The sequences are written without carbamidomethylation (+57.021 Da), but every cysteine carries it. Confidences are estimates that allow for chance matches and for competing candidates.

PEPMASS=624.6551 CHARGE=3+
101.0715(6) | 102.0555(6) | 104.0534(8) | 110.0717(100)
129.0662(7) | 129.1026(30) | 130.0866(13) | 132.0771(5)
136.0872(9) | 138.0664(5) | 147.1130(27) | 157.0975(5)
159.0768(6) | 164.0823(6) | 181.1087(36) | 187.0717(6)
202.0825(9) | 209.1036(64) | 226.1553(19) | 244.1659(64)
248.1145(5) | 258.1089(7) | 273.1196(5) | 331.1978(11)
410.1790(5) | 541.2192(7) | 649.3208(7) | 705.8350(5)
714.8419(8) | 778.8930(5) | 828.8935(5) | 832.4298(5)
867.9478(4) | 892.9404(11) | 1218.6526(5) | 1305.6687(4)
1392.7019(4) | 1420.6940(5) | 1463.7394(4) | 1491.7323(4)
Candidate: HASNMLGELRTSMLSPK
Conf.: 0.99
Lower-ranked matches: n/a
Matched intensity: 83%
Bond coverage: 10 of 16
Protein: Vacuolar protein sorting-associated protein 35 (Vps35, Q9EQH3)
Organism: Mus musculus
Residues the ladder does not order: S3-N4, G7-S12
Ions assigned: y1 = 147.1130, y2 = 244.1659, y3 = 331.1978, y11 = 1218.6526, y15++ = 832.4298, y16++ = 867.9478, b2 = 209.1036, b4 = 410.1790, b5 = 541.2192, b12++ = 649.3208, b13++ = 714.8419, y1-H2O = 129.1026, y1-NH3 = 130.0866, y2-H2O = 226.1553, y3-H2O++ = 157.0975, b13-H2O++ = 705.8350, a2 = 181.1087, internal AS = 159.0768, internal GE = 187.0717, internal SN = 202.0825, internal ASN = 273.1196, Imm-E = 102.0555, Imm-M = 104.0534, Imm-H = 110.0717

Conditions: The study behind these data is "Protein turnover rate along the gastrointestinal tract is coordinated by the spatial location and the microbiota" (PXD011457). Sample origin: Mus musculus. Proteins were cut into peptides with trypsin. The fragments were produced by HCD.